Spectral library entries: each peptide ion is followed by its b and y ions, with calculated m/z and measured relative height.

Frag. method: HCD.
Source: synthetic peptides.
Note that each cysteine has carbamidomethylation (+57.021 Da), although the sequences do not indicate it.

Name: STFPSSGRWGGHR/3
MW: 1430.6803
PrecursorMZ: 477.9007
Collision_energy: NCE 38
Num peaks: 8
175.119 71 y1
189.087 14 b2
426.221 6 y4
456.731 11 y8^2
500.247 47 y9^2
548.773 100 y10^2
612.300 12 y5
622.308 20 y11^2

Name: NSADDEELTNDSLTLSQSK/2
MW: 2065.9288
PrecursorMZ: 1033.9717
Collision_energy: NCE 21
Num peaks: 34
147.113 7 y1
202.082 13 b2
234.145 22 y2
273.119 10 b3
362.203 19 y3
388.146 15 b4
449.235 100 y4
503.173 13 b5
562.320 29 y5
632.216 16 b6
663.367 50 y6
761.258 34 b7
776.451 13 y7
863.483 22 y8
874.342 33 b8
933.434 14 y17^2
975.390 15 b9
976.950 6 y18^2
978.510 24 y9
1089.433 7 b10
1092.553 53 y10
1193.601 85 y11
1204.460 13 b11
1291.492 3 b12
1306.685 47 y12
1404.576 10 b13
1435.728 26 y13
1505.624 9 b14
1564.770 11 y14
1618.708 14 b15
1679.797 8 y15
1705.740 4 b16
1794.824 9 y16
1833.798 5 b17

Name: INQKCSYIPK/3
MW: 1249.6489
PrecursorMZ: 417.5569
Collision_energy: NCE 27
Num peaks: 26
147.113 9 y1
228.134 5 b2
242.648 1 b4^2
244.166 100 y2
260.660 1 y4^2
304.176 1 y5^2
322.663 1 b5^2
356.193 1 b3
357.250 8 y3
366.179 1 b6^2
384.191 1 y6^2
447.711 1 b7^2
448.239 8 y7^2
484.288 1 b4
504.253 13 b8^2
512.268 7 y8^2
520.313 4 y4
552.779 4 b9^2
569.290 61 y9^2
607.345 7 y5
644.318 1 b5
731.350 1 b6
767.376 15 y6
894.414 12 b7
895.471 12 y7
1007.498 1 b8

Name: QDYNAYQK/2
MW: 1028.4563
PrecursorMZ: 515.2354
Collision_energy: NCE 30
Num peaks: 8
147.113 100 y1
244.093 38 b2
275.171 40 y2
438.235 62 y3
509.272 71 y4
623.315 52 y5
786.378 66 y6
901.405 32 y7

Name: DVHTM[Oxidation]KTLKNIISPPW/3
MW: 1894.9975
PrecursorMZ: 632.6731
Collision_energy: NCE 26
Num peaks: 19
205.097 9 y1
215.103 2 b2
302.150 68 y2
352.162 8 b3
399.203 100 y3
415.197 1 b7^2
453.209 2 b4
486.235 14 y4
535.787 2 b9^2
592.808 4 b10^2
600.245 1 b5
649.350 11 b11^2
705.892 29 b12^2
728.340 2 b6
749.408 98 b13^2
797.935 35 b14^2
841.458 2 y14^2
846.461 2 b15^2
942.471 1 b8

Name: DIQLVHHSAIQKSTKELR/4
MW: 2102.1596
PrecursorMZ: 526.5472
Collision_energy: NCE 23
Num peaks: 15
175.119 2 y1
229.118 14 b2
288.203 4 y2
357.177 9 b3
367.214 2 y6^2
466.600 3 y12^3
470.261 6 b4
512.286 17 y13^3
545.309 17 y14^3
569.329 3 b5
583.004 36 y15^3
605.995 6 b16^3
625.690 100 y16^3
630.867 4 y11^2
699.397 4 y12^2

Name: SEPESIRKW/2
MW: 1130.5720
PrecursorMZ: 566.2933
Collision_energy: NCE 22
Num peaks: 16
205.097 1 y1
217.082 8 b2
314.135 1 b3
333.192 1 y2
443.177 1 b4
458.256 100 y7^2
464.248 1 b8^2
489.293 1 y3
522.777 1 y8^2
530.209 1 b5
602.377 1 y4
689.409 3 y5
799.394 1 b7
818.452 1 y6
915.505 15 y7
927.489 1 b8

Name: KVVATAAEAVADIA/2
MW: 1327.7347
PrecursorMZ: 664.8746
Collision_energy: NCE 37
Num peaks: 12
203.139 30 y2
327.239 7 b3
385.724 11 b8^2
398.276 13 b4
421.243 22 b9^2
499.324 7 b5
570.361 21 b6
641.398 25 b7
770.441 61 b8
841.478 100 b9
940.546 30 b10
1126.610 30 b12